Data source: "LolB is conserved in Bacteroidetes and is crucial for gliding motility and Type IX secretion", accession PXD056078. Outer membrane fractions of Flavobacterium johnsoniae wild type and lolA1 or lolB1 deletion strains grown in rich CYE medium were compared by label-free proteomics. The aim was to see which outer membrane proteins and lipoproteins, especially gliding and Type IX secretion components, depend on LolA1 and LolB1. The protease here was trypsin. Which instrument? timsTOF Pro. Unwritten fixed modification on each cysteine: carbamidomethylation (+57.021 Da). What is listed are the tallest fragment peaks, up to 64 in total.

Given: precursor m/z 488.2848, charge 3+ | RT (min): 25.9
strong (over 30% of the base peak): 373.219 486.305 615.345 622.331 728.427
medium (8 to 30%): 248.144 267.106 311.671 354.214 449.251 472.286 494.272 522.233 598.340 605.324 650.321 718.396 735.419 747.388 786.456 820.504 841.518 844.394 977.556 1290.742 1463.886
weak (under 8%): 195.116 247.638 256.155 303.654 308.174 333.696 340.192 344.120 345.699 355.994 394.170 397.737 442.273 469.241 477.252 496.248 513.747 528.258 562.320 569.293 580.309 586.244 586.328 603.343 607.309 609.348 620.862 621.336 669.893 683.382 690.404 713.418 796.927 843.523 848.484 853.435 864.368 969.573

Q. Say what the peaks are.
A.
y3 373.219
y4 486.305
y5 615.345
y5++ 308.174
y6 728.427
y7 841.518
y8 969.573
b4 494.272
b4++ 247.638
b5 622.331
b5++ 311.671
b6 735.419
b7 848.484
b8 977.556
b3-NH3 340.192
b4-NH3 477.252
b6-NH3 718.396
a7 820.504

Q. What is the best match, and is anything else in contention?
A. KVEHQIIELPTR
Confidence in the match: 99%

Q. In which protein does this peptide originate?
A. Transcriptional regulator, LacI family (SAMN05444388_101691, A0A1M6QD13), residues 321 to 332.